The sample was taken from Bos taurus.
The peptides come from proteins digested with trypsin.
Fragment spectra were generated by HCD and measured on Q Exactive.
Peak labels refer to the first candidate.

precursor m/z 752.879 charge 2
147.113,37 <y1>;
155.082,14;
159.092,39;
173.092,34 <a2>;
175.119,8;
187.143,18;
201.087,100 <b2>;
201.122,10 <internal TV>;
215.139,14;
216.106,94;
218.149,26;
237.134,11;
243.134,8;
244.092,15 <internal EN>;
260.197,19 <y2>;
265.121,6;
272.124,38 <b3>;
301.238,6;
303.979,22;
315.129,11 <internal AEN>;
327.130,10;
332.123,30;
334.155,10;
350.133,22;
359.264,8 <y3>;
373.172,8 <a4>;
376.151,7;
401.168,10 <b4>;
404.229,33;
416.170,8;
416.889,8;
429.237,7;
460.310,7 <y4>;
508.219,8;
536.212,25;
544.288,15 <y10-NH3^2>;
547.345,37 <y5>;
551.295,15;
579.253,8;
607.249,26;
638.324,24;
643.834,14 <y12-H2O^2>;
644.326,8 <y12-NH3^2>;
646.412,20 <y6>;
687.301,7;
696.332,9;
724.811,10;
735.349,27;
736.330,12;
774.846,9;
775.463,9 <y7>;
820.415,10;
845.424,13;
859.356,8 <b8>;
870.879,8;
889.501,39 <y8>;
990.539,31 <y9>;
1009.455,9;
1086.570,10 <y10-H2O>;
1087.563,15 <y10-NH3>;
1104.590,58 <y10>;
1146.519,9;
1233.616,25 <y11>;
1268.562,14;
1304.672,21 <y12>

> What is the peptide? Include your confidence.
AEAENTNEVSTVLK
Confidence: firm
Next best: nothing close